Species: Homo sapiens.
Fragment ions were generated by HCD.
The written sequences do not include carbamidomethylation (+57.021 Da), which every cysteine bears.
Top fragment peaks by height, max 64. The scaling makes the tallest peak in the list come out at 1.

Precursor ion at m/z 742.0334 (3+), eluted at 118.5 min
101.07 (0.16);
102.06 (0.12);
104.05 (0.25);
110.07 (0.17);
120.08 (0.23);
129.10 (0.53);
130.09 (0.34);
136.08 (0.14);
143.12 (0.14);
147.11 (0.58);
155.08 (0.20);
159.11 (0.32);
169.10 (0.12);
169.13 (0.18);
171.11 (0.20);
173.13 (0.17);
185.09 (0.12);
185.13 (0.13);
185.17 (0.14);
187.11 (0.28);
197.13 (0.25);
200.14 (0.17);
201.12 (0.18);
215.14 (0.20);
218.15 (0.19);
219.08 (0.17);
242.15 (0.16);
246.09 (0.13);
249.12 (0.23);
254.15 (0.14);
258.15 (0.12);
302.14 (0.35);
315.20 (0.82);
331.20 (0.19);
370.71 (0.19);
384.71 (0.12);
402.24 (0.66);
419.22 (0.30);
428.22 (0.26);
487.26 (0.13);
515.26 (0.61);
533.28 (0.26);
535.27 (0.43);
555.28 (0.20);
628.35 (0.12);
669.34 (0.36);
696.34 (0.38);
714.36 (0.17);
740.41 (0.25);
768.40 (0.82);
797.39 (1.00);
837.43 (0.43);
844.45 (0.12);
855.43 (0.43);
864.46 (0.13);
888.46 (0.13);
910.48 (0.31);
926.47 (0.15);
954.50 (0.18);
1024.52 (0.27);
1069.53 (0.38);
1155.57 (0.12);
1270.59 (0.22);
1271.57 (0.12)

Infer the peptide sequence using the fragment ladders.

Converting the precursor at m/z 742.0334 (3+) to neutral mass gives 2223.078 Da.

Reading from the C-terminal end, the y series starts at water plus a proton (19.018):
y1 147.11: +128.09 = K
y2 218.15: +71.04 = A
y3 315.20: +97.05 = P
y4 402.24: +87.04 = S
y5 533.28: +131.04 = M
y6 696.34: +163.06 = Y
y7 797.39: +101.05 = T
y8 910.48: +113.09 = L/I
y9 1024.52: +114.04 = N
y10 1155.57: +131.05 = M
y11 1270.59: +115.02 = D
From: last y ion; to: whole peptide (MH+); difference: 953.50 = unidentified residues

Here is the b series, read from the N-terminus and starting from a proton (1.007):
b ion 515.26: +514.25 = unidentified residues
b ion 669.34: +154.08 = tentatively G + P, order unknown
b ion 768.40: +99.06 = V
b ion 855.43: +87.03 = S
b ion 954.50: +99.07 = V
b ion 1069.53: +115.03 = D

Reading, N- to C-terminus: <514.25><154.08>VSVDMNLTYMSPAK (unresolved stretches are given as masses). Mass does not tell L from I, so L stands for either.

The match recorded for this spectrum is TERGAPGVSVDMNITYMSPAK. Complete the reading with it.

514.25: TERGA, 514.250 by calculation
154.08: PG, 154.074 by calculation
Whole peptide: calculated 2223.066 Da, measured 2223.078.

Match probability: 0.99
Peak assignments: immonium E (102.06), immonium M (104.05), y1-18 (129.10), y1-17 (130.09), immonium Y (136.08), y1 (147.11), internal PG (155.08), internal VS-28 (159.11), internal AP (169.10), internal SP (185.09), internal VS (187.11), internal IT-18 (197.13), y2-18 (200.14), y2-17 (201.12), internal IT (215.14), y2 (218.15), internal MS (219.08), internal MN (246.09), b5-18^2+ (249.12), internal PGV (254.15), internal SVD (302.14), y3 (315.20), b8^2+ (384.71), y4 (402.24), b9-18^2+ (419.22), b9^2+ (428.22), b5 (515.26), y5 (533.28), b11^2+ (535.27), internal PGVSVD (555.28), b7 (669.34), y6 (696.34), b14^2+ (714.36), a8 (740.41), b8 (768.40), y7 (797.39), b9-18 (837.43), b9 (855.43), y8 (910.48), b10 (954.50), y9 (1024.52), b11 (1069.53), y10 (1155.57), y11 (1270.59)